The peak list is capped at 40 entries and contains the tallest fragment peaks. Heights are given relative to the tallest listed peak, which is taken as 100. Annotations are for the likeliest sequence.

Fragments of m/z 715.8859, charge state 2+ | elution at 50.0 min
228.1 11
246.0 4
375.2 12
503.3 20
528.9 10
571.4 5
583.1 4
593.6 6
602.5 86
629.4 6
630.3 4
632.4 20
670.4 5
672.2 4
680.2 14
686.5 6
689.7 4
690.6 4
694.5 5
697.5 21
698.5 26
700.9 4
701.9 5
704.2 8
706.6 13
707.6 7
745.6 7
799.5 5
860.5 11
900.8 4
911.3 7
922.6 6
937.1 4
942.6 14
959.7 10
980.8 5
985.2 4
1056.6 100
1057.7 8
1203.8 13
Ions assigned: 228.1 b_2, 375.2 b_3, 503.3 y_5, 528.9 y_10 2+, 571.4 b_5, 602.5 y_11 2+, 632.4 y_6, 686.5 b_6, 745.6 y_7, 799.5 b_7, 860.5 y_8, 942.6 y_9-NH3, 959.7 y_9, 1056.6 y_10, 1057.7 y_10 isotope, 1203.8 y_11
Rank 1: LNFPVDLEGTVAR 99%
Modifications: none
Chemical formula: C64H103N17O20
Theoretical neutral mass: 1429.7565 Da
Precursor error: +0.5 ppm
Backbone bonds with an ion: 7 of 12
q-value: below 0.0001
Order taken from the database: L1-N2, G9-R13

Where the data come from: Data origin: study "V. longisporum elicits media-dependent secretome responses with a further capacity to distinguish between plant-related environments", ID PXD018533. Sampled organism(s): Verticillium longisporum. Experimental condition: strain: Vl43; material: culture supernatant (exoproteome); medium: simulated xylem medium; time: 4 days in test medium after 4 days pre-culture. The protease here was trypsin. Note that the data were acquired on LTQ Orbitrap Velos with CID fragmentation. Expect fragment mass errors of up to 0.5 m/z.